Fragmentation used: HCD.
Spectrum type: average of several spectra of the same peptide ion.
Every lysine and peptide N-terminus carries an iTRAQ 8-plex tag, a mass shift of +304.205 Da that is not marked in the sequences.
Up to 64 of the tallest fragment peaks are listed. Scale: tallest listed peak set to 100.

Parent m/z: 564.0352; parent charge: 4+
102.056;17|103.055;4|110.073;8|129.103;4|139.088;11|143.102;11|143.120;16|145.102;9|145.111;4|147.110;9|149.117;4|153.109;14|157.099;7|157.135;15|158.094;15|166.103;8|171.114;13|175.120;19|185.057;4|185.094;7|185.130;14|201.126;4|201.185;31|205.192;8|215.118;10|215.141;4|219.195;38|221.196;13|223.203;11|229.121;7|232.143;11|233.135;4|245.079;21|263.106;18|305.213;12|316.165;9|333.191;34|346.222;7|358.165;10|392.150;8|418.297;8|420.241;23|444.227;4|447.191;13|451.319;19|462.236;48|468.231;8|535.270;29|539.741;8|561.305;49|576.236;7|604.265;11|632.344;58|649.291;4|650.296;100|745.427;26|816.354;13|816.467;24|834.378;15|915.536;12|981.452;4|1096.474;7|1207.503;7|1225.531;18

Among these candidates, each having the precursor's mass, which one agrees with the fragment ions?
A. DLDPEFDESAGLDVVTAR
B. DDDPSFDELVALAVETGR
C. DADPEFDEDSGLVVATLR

Choose B, DDDPSFDELVALAVETGR. Matched ions (b and y): 3 for A, 16 for B and 3 for C.

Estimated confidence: secure, 99%
Marked peaks: y1 = 175.120; y2 = 232.143; y3 = 333.191; y4 = 462.236; y5 = 561.305; y6 = 632.344; y7 = 745.427; y8 = 816.467; y9 = 915.536; b1 = 420.241; b2 = 535.270; b3 = 650.296; b5 = 834.378; b6 = 981.452; b7 = 1096.474; b8 = 1225.531; y1-NH3 = 158.094; y2-NH3 = 215.118; y3-NH3 = 316.165; y4-H2O = 444.227; b8-H2O = 1207.503; int. VA-CO = 143.120; int. PS-CO = 157.099; int. AL-CO = 157.135; int. VA = 171.114; int. PS = 185.094; int. AL = 185.130; int. VE-CO = 201.126; int. VE = 229.121; int. DE = 245.079; int. FD = 263.106; int. DEL = 358.165; int. FDE = 392.150; int. DPSF = 447.191; int. PSFDE = 576.236; imm E = 102.056; whole tag = 305.213